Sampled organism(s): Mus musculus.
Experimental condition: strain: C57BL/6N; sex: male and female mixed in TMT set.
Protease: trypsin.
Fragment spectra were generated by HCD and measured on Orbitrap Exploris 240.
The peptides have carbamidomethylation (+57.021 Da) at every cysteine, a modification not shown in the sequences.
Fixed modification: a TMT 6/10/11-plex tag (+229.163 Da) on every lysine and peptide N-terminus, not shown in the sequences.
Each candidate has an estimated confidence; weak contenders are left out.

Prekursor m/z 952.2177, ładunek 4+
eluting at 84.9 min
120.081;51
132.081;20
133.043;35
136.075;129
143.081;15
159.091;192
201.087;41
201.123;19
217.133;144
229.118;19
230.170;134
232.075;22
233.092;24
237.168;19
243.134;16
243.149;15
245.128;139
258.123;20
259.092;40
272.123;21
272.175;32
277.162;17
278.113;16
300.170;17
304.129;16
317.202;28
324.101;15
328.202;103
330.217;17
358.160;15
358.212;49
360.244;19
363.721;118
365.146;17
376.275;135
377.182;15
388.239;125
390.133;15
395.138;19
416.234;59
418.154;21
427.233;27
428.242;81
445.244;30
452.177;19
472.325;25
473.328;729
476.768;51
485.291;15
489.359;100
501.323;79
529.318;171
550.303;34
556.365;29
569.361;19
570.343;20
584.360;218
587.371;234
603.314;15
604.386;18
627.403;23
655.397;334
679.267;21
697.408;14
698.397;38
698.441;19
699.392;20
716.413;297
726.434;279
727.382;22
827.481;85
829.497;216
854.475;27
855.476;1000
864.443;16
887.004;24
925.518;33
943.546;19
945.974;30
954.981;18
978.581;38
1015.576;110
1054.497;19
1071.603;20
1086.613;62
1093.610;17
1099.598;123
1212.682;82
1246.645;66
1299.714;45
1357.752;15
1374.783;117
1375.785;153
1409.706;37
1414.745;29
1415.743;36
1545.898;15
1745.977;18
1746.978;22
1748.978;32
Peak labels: 376.275 -> y1, 473.328 -> y2, 237.168 -> y2²⁺, 587.371 -> y3, 716.413 -> y4, 829.497 -> y5, 1015.576 -> y6, 1086.613 -> y7, 1246.645 -> y8, 1409.706 -> y9, 317.202 -> b1, 388.239 -> b2, 485.291 -> b3, 584.360 -> b4, 655.397 -> b5, 726.434 -> b6, 855.476 -> b7, 1099.598 -> b9, 1212.682 -> b10, 1299.714 -> b11, 569.361 -> y3-H2O, 570.343 -> y3-NH3, 698.397 -> y4-H2O, 699.392 -> y4-NH3, 360.244 -> a2, 556.365 -> a4, 627.403 -> a5, 698.441 -> a6, 827.481 -> a7, 1071.603 -> a9, 143.081 -> internal AA, 201.087 -> internal AE, 201.123 -> internal LS, 217.133 -> internal PF-CO, 229.118 -> internal VE, 232.075 -> internal CA, 243.134 -> internal LE, 245.128 -> internal PF, 258.123 -> internal AW, 259.092 -> internal EE, 272.123 -> internal AAE, 272.175 -> internal WL-CO, 278.113 -> internal NY, 300.170 -> internal WL, 324.101 -> internal YC, 358.160 -> internal VEE, 358.212 -> internal PFL, 365.146 -> internal SNY, 377.182 -> internal NYV, 390.133 -> internal EEM, 395.138 -> internal YCA, 418.154 -> internal CAW, 445.244 -> internal PFLS, 452.177 -> internal SSNY, 603.314 -> internal PFLSGT, 120.081 -> F immonium, 133.043 -> C(cam) immonium, 136.075 -> Y immonium, 159.091 -> W immonium, 230.170 -> intact tag
Ranked matches:
- SAPVAAEPFLSGTSSNYVEEMYCAWLENPK | very strong, 99%
Modifications: only the fixed ones; Chemical formula: C165[13C]8H259N37[15N]2O53S2; Share of listed intensity explained: 77%; Bonds covered: 19 of 29; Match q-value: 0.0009; Protein: 2-oxoglutarate dehydrogenase complex component E1 (Ogdh, Q60597); Position in protein: 41-70